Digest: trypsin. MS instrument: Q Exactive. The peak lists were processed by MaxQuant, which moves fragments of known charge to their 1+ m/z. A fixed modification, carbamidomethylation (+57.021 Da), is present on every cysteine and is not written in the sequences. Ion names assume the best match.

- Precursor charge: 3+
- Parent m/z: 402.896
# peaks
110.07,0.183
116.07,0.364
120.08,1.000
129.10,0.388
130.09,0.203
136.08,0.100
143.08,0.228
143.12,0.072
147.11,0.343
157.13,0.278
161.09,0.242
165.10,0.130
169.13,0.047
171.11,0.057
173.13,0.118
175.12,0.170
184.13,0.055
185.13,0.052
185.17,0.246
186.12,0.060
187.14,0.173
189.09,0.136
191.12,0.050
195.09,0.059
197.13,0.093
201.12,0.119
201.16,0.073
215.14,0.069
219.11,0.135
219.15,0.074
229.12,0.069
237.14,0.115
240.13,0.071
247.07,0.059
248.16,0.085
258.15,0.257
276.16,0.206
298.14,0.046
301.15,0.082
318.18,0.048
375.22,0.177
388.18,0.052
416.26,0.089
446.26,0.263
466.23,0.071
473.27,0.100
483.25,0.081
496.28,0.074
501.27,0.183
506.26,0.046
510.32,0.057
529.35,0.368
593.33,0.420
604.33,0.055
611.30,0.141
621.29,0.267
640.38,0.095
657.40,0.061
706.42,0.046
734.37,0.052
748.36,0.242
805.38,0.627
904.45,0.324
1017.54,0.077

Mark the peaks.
[(147.11, "y1"), (276.16, "y2"), (375.22, "y3"), (446.26, "y4"), (593.33, "y5"), (706.42, "y6"), (186.12, "b2"), (301.15, "b3"), (388.18, "b4"), (501.27, "b5"), (129.10, "y1-H2O"), (130.09, "y1-NH3"), (258.15, "y2-H2O"), (483.25, "b5-H2O"), (473.27, "a5"), (318.18, "internal FAV"), (120.08, "immonium F")]

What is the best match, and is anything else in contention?
GKDSIIFAVEK
Certainty: 99%
Runners-up: none close

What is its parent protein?
Proteasome subunit alpha type-7 (PSA4, Q9NDA2), residues 37 to 47.

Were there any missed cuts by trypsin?
Missed cleavage count: 1; located after K2.

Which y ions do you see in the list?
y1, y2, y3, y4, y5 and y6.